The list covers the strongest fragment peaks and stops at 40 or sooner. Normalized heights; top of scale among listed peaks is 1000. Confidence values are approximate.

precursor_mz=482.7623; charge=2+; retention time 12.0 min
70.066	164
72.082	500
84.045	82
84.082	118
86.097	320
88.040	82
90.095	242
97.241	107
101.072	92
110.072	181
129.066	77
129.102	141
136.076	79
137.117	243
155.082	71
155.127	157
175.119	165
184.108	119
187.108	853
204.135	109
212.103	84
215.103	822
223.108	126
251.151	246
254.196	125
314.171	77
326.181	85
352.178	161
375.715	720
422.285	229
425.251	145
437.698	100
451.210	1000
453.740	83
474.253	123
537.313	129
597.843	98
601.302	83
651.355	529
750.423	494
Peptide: DVVNDTR(+10.01)K(+8.01) (confidence 99%)
Formula: C26[13C]12H67N7[15N]6O15 | Intensity explained: 55% | Cleavages seen: 6 of 7 | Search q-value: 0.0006 | Measured neutral mass: 963.510 Da
Ions assigned:
155.127,y1
422.285,y3
537.313,y4
651.355,y5
326.181,y5(2+)
750.423,y6
375.715,y6(2+)
425.251,y7(2+)
215.103,b2
314.171,b3
137.117,y1-H2O
88.040,a1
187.108,a2
474.253,prec-NH3(2+)
72.082,imm. V

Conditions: The sample was taken from Drosophila melanogaster. Experimental condition: strain: S2R+; material: cells; silac mix: Hakai knockdown (heavy) vs lacZ control knockdown (light), forward. Proteolysis: trypsin. Peptides were fragmented with HCD and the spectra were recorded on Q Exactive Plus.